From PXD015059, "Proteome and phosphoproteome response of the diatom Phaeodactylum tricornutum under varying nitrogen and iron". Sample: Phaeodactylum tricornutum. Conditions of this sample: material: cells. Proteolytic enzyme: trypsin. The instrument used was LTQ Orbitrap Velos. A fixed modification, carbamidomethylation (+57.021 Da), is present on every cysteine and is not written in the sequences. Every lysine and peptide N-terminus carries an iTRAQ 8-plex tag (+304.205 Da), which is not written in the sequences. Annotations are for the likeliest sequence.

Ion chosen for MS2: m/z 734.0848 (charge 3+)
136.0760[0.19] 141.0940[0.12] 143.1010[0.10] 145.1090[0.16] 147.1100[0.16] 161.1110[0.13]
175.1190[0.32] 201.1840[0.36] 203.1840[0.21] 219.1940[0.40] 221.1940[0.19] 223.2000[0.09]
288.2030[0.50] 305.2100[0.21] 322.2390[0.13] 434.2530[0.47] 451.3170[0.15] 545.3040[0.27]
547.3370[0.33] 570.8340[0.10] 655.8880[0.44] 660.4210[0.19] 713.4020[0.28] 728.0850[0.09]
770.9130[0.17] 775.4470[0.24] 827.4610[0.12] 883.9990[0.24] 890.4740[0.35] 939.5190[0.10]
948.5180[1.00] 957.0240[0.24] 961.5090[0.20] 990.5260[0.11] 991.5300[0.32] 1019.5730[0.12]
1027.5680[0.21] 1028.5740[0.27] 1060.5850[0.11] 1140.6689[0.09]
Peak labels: immonium Y (136.08) | y1 (175.12) | y2 (288.20) | tag ion (305.21) | b1 (434.25) | y5 (545.30) | b2 (547.34) | y7++ (570.83) | y9++ (655.89) | b3 (660.42) | y10++ (713.40) | precursor-H2O+++ (728.09) | y11++ (770.91) | b4 (775.45) | y12++ (827.46) | y13++ (884.00) | b5 (890.47) | b12-NH3++ (948.52) | b12++ (957.02) | b6 (961.51) | b7 (1060.59) | y7 (1140.67)
Peptide call: ELIDDAVYKGAEIR 99%
Explained intensity: 65%
Cleavages seen: 10 of 13
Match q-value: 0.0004
Protein: Succinate-semialdehyde dehydrogenase, mitochondrial (PTTT1_LOCUS54168, A0A8J9SK76)
Location: 407-420
Precursor neutral mass: 2199.233 Da
Order not fixed by the main ion series: Y8-K9, G10-E12